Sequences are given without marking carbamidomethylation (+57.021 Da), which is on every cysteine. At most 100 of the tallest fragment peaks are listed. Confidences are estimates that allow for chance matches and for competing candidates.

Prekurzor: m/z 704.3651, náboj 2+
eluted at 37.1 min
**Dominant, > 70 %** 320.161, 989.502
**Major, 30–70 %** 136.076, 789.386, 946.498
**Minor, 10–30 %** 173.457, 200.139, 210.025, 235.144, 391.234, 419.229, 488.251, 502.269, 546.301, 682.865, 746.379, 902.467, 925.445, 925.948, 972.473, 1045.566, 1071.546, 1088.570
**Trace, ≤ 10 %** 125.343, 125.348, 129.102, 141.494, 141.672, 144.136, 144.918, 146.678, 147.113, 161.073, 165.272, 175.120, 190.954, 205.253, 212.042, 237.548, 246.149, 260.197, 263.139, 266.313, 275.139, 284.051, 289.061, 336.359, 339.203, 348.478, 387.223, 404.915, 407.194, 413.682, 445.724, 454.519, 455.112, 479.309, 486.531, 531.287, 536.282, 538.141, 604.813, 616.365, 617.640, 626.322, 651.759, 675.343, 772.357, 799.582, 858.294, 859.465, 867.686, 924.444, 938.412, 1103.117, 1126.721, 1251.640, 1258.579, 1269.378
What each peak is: 147.113 [y1]; 546.301 [y4]; 675.343 [y5]; 789.386 [y6]; 902.467 [y7]; 989.502 [y8]; 1088.570 [y9]; 1251.640 [y10]; 626.322 [y10^2]; 320.161 [b3]; 419.229 [b4]; 772.357 [y6-17]; 972.473 [y8-17]; 1071.546 [y9-17]; 488.251 [b5-18]; 129.102 [a2]; 391.234 [a4]; 235.144 [internal YV-28]; 263.139 [internal YV]; 407.194 [internal GYVS]; 136.076 [Y immonium]
Peptide candidates:
1) VGYVSINENNK(carb)K - very likely
Mods: carbamylation on K11
Explained intensity: 52%
Bonds covered: 8 of 11
Measured neutral mass: 1406.716 Da

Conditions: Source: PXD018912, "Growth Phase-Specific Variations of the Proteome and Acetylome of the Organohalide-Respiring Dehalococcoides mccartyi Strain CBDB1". The sample was taken from Dehalococcoides mccartyi CBDB1. Sample details: strain: CBDB1; material: cells; medium: carbonate-buffered synthetic medium with acetate, hydrogen and 1,2,3-trichlorobenzene. Enzyme used for proteolysis: trypsin.